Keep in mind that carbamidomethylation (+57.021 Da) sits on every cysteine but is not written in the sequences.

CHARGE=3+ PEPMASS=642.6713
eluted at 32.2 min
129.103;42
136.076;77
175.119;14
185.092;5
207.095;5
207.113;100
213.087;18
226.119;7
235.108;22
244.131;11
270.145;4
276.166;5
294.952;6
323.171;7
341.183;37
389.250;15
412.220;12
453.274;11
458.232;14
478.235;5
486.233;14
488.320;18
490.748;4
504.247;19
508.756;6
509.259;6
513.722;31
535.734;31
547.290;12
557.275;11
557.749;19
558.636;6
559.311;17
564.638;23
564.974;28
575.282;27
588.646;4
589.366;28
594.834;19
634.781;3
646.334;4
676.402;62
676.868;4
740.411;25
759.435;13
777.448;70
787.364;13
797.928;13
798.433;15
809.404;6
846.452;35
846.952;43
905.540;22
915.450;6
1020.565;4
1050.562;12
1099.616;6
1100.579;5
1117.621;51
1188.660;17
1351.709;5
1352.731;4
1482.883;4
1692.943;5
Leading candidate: AFAERYAPDKTSTVLTR, confident, 98%
Formula: C85H136N24O27 | Theoretical neutral mass: 1925.0007 Da | Mass error: -4.5 ppm | Intensity explained: 56% | Bond coverage: 12 of 16 | Organism: Homo sapiens
Explained peaks: 136.076 [imm Y] | 175.119 [y1] | 185.092 [internal-PD-CO] | 207.113 [internal-YA-CO] | 213.087 [internal-PD] | 235.108 [internal-YA] | 276.166 [y2] | 341.183 [internal-PDK] | 389.250 [y3] | 412.220 [internal-APDK] | 453.274 [y8(2+)] | 488.320 [y4] | 557.275 [b5-H2O] | 559.311 [y10(2+)] | 589.366 [y5] | 594.834 [y11(2+)] | 676.402 [y6] | 759.435 [y7-H2O] | 777.448 [y7] | 809.404 [b7] | 905.540 [y8] | 1020.565 [y9] | 1099.616 [y10-H2O] | 1100.579 [y10-NH3] | 1117.621 [y10] | 1188.660 [y11] | 1351.709 [y12]

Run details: The biological material was derived from Homo sapiens. Note that fragmentation was by HCD.